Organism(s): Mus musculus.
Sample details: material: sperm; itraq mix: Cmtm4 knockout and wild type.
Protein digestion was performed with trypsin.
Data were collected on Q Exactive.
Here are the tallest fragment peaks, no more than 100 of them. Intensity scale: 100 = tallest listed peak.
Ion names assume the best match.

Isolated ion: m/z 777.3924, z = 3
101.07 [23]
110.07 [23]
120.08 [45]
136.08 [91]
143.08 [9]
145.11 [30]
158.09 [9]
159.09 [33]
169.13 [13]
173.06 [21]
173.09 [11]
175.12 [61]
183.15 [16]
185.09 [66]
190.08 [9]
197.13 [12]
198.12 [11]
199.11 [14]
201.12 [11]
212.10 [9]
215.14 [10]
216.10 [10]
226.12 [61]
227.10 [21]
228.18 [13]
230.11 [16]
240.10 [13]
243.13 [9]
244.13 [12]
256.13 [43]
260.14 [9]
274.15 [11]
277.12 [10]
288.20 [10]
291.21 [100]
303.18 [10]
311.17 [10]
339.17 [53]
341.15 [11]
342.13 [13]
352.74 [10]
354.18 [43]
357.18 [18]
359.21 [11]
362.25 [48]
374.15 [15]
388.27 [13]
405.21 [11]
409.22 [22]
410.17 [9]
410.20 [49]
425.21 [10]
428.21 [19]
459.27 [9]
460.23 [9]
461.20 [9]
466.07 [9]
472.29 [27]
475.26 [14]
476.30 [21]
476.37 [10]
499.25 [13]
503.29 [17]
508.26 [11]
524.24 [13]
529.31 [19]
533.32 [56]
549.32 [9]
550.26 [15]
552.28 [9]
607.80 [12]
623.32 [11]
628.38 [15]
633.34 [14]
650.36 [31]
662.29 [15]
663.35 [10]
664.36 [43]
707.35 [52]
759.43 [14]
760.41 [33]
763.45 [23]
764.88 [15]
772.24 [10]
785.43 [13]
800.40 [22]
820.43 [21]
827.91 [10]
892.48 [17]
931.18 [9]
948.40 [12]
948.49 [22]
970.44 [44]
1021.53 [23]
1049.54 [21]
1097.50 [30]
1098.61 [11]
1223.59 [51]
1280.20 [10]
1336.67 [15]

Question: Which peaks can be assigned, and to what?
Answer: y1 175.12 | y2 288.20 | y4 503.29 | y5 650.36 | y6 763.45 | y7 892.48 | y8 1021.53 | y10 1223.59 | y11 1336.67 | b2 185.09 | b3 256.13 | b4 357.18 | b5 428.21 | b6 499.25 | y1-NH3 158.09 | b4-H2O 339.17 | b5-H2O 410.20 | b7-H2O 552.28 | b8-H2O 623.32 | internal-AAT-H2O 226.12 | internal-AAT 244.13 | internal-AAAP 311.17 | internal-PQQ 354.18 | internal-APQQ 425.21 | immonium Q 101.07 | immonium F 120.08

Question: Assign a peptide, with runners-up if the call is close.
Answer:
- (ac)-AAATAAAAPQQLSDEELFSQLR - almost certain, 99%